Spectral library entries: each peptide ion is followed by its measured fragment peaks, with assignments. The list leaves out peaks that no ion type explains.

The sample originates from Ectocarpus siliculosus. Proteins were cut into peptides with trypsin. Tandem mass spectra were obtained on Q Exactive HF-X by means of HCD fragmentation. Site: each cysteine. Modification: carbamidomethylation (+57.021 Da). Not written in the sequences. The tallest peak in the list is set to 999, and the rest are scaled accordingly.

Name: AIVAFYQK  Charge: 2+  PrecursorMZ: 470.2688
72.0817	250	V immonium
84.0816	873	K-NH3 immonium
86.0973	681	L/I immonium
101.1081	58	K immonium
120.0814	340	F immonium
129.1028	999	y1-H2O
130.0869	181	y1-NH3
136.0762	95	Y immonium
147.1132	241	y1
157.1341	835	a2
185.1291	367	b2
257.1619	49	y2-H2O
258.1445	63	y2-NH3
275.1722	110	y2
318.1812	56	internal VAF
438.2364	102	y3
585.3021	127	y4
656.3385	143	y5
755.4102	154	y6
Estimated probability: 99%

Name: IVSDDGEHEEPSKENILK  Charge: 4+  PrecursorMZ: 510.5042
147.1133	314	y1
159.1130	126	internal VS-CO
175.0721	210	internal SD-CO
185.1653	999	a2
187.1085	86	internal VS
203.0669	305	internal SD
213.1601	204	b2
260.1977	133	y2
318.0947	81	internal SDD
464.7780	225	y8 2+
503.9252	72	y13 3+
504.2613	118	y13 3+ isotope
542.2650	108	y14 3+
580.6060	76	y15 3+
609.6201	399	y16 3+
616.3699	116	y5
662.3519	259	y11 2+
669.3563	79	internal PSKENI
744.4601	86	y6
755.3808	256	y13 2+
804.3841	80	y14-NH3 2+
812.8964	341	y14 2+
831.5001	103	y7
870.4107	329	y15 2+
905.4155	90	y16-NH3 2+
913.9267	541	y16 2+
928.5549	225	y8
1057.5848	74	y9
1186.6237	71	y10
Estimated probability: 99%

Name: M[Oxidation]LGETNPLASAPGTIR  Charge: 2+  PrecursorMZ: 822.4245
175.1194	116	y1
187.0719	37	internal GE
197.1288	58	b2-CH4SO
233.1320	508	a2
261.1270	398	b2
318.1485	122	b3
383.1921	56	b4-CH4SO
419.1964	60	a4
447.1910	150	b4
491.7875	48	y10 2+
526.3043	39	y5-NH3
530.2296	83	b5-H2O
543.3254	462	y5
548.2390	74	b5
598.2834	47	b6-CH4SO
614.3647	180	y6
644.2705	56	b6-H2O
645.2588	60	b6-NH3
662.2796	75	b6
701.3941	424	y7
772.4319	306	y8
885.5181	98	y9
982.5690	999	y10
1096.6128	233	y11
1197.6610	237	y12
1326.7007	53	y13
1383.7225	173	y14
Estimated probability: 99%